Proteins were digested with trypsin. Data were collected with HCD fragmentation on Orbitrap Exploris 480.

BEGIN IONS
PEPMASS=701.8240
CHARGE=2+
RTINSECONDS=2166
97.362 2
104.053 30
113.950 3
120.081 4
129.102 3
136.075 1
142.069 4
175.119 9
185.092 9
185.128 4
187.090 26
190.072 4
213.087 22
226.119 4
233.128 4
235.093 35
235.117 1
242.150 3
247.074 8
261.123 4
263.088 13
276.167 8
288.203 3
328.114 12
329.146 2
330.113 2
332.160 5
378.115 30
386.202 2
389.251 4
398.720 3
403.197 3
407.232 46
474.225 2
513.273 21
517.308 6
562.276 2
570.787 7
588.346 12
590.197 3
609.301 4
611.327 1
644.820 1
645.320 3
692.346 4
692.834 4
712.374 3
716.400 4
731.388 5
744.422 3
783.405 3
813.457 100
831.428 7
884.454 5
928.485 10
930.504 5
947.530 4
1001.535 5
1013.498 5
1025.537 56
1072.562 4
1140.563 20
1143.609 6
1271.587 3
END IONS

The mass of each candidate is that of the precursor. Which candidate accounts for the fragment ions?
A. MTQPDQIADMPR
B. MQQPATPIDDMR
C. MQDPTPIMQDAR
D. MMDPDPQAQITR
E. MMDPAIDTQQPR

The answer is D. Compare the matched b and y ions: 2 for A, 2 for B, 2 for C, 16 for D and 9 for E.

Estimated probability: 99%
Identified fragments: {"y1": 175.12, "y2": 276.17, "y3": 389.25, "y4": 517.31, "y5": 588.35, "y6": 716.40, "y7": 813.46, "y7²⁺": 407.23, "y8": 928.49, "y9": 1025.54, "y9²⁺": 513.27, "y10": 1140.56, "y10²⁺": 570.79, "b2": 263.09, "b3": 378.12, "b5": 590.20, "y7-NH3²⁺": 398.72, "y10-NH3²⁺": 562.28, "a2": 235.09, "internal-DP-CO": 185.09, "internal-DP": 213.09, "internal-PQ": 226.12, "internal-QI": 242.15, "internal-MD": 247.07, "internal-DPD": 328.11, "imm(M)": 104.05}